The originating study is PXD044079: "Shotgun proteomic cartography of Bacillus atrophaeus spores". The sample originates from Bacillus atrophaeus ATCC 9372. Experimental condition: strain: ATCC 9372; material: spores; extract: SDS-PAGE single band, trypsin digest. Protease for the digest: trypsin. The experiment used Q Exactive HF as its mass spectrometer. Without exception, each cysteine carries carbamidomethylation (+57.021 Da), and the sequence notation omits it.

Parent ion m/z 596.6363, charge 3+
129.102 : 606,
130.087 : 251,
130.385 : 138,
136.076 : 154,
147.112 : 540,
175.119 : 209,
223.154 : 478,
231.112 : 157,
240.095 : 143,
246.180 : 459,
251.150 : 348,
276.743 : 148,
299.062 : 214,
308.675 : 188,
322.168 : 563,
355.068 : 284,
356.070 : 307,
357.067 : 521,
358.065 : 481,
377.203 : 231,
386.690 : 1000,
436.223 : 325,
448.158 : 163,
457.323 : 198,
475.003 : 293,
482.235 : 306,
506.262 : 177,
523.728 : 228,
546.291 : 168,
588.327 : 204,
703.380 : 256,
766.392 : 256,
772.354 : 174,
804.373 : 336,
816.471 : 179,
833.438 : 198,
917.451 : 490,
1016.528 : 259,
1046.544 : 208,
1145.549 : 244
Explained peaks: y1-H2O 129.102 | y1-NH3 130.087 | y1 147.112 | a2 223.154 | y2 246.180 | b2 251.150 | b6++ 322.168 | b7++ 386.690 | b8++ 436.223 | y5 546.291 | y7 804.373 | y8 917.451 | y9 1016.528
Peptide: HIGTPHEVLEEGQDVK
Confidence: 99%
Modifications: none
Calculated mass: 1786.8850 Da
Bonds covered: 8 of 15
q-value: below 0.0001
Protein: 30S ribosomal protein S1 (rpsA, A0ABN3ZBF6)
Neutral mass: 1786.887 Da